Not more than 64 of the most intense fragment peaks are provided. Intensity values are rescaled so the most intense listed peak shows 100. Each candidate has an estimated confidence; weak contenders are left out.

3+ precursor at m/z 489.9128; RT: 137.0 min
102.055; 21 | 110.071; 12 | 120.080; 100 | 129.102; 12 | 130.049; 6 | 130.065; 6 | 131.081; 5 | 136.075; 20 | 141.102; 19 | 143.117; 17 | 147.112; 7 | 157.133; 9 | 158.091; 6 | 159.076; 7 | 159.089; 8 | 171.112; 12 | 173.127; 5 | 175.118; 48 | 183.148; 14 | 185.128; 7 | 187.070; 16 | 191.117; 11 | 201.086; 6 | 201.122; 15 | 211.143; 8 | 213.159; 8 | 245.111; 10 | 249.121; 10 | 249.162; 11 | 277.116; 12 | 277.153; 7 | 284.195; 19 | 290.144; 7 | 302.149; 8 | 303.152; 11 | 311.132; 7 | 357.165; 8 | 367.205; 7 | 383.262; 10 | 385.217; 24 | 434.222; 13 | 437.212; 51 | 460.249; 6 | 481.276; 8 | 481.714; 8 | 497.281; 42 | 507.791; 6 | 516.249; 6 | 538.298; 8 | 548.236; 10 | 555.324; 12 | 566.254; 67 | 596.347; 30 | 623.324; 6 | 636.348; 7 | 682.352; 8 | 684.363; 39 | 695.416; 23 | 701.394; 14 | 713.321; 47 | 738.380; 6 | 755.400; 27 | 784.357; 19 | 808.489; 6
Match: [+57.0215]-KAQLGEAFEFDR
Est. probability: 40%
Alternative assignments: K[+57.0215]AQLGEAFEFDR 10%
Neutral mass: 1466.717 Da
Matched peaks under the best match: y1 (175.118), y2 (290.144), y3 (437.212), y4 (566.254), y5 (713.321), y5(2+) (357.165), y6 (784.357), b3 (385.217), b5 (555.324), b6 (684.363), b7 (755.400), y1-NH3 (158.091), b2-H2O(2+) (120.080), b3-H2O (367.205), b4-NH3 (481.276), b5-NH3 (538.298), b7-NH3 (738.380), int LG-CO (143.117), int GE-CO (159.076), int LG (171.112), int GE (187.070), int EA (201.086), int FE-CO (249.121), int FE (277.116), E immonium (102.055)

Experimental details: Proteolysis was carried out with trypsin. Acquisition: HCD on Q Exactive.